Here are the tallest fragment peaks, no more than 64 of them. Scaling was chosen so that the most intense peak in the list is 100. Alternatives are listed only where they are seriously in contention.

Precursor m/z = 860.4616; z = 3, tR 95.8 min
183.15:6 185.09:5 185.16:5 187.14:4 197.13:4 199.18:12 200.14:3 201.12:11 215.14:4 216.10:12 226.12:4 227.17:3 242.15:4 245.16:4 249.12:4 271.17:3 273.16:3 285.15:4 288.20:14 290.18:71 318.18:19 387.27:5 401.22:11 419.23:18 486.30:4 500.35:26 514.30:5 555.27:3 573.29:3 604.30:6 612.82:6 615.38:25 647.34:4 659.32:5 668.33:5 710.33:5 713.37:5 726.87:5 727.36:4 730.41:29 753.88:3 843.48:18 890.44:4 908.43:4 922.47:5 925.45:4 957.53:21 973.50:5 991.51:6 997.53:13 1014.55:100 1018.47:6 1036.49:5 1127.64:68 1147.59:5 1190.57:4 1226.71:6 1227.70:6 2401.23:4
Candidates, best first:
1. [+57.0215]-LFTIDKDTFSQVLGNLDDLVLR (0.75)
What each peak is: {"187.14": "int TI-28", "197.13": "int TI-18", "215.14": "int TI", "216.10": "int SQ", "249.12": "int FT", "271.17": "y2-17", "285.15": "int LGN", "288.20": "y2", "290.18": "a2", "318.18": "b2", "387.27": "y3", "401.22": "b3-18", "419.23": "b3", "500.35": "y4", "514.30": "b4-18", "604.30": "b10-18^2", "615.38": "y5", "647.34": "b5", "668.33": "b11-18^2", "713.37": "y6-17", "726.87": "b12^2", "730.41": "y6", "843.48": "y7", "957.53": "y8", "973.50": "b8-18", "991.51": "b8", "997.53": "y9-17", "1014.55": "y9", "1127.64": "y10", "1226.71": "y11"}

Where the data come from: In terms of species, the sample is from Phaeodactylum tricornutum. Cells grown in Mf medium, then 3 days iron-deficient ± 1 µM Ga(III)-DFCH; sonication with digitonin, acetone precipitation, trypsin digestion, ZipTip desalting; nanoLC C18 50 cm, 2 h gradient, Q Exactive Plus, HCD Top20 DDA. Conditions of this sample: material: cells. The digestion used trypsin. Analysis was carried out on Q Exactive Plus.